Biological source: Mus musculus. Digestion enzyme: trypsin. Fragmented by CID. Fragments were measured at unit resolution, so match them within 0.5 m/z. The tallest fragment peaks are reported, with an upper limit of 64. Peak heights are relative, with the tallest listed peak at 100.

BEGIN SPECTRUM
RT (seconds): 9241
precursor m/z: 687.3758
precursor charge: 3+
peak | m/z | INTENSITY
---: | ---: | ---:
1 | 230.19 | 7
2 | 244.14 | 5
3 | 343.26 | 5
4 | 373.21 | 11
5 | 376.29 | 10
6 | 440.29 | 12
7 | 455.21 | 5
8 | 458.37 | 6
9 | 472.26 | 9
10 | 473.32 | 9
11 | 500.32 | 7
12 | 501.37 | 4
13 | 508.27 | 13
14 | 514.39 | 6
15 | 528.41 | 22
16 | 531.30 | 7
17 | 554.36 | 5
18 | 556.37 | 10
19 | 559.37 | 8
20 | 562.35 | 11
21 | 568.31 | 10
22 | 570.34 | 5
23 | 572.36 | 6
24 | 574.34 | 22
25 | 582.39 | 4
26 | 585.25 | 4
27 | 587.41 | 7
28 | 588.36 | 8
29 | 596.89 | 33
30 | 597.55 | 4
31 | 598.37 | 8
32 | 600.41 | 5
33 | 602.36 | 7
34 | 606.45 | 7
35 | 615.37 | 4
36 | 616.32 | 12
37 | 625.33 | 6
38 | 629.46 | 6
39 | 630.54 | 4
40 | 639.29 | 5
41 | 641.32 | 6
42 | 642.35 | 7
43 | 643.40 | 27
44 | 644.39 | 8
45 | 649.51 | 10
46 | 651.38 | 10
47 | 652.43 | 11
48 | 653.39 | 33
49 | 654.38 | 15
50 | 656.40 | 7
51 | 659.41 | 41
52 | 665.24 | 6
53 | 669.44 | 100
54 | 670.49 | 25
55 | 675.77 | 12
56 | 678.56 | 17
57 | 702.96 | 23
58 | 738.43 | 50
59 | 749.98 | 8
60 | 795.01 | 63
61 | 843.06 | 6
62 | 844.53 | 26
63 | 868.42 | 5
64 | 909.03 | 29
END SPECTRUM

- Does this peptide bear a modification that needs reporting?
  Yes. What should be reported: a TMT 6/10/11-plex tag on K16.

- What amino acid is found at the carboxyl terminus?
  Lysine, i.e. K.

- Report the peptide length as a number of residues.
  The peptide has 16 residues.

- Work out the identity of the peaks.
  795.01: y12++ | 738.43: y11++ or y4-H2O+ | 596.89: y8++ | 909.03: y14++ | 844.53: y13++ | 702.96: y10++ | 562.35: y2+ | 373.21: b3+ | 568.31: b5-NH3+ or y7++ | 376.29: y1+ | 649.51: y15+++ | 472.26: b4+ | 749.98: b14++ | 656.40: b6+ | 843.06: b15++ | 639.29: b6-NH3+ | 868.42: b8+ | 455.21: b4-NH3+ | 244.14: b2+ | 585.25: b5+

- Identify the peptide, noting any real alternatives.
  NEEVLAVLGHELGHWK[TMT6plex]
Assignment confidence: 99%
Other possibilities: n/a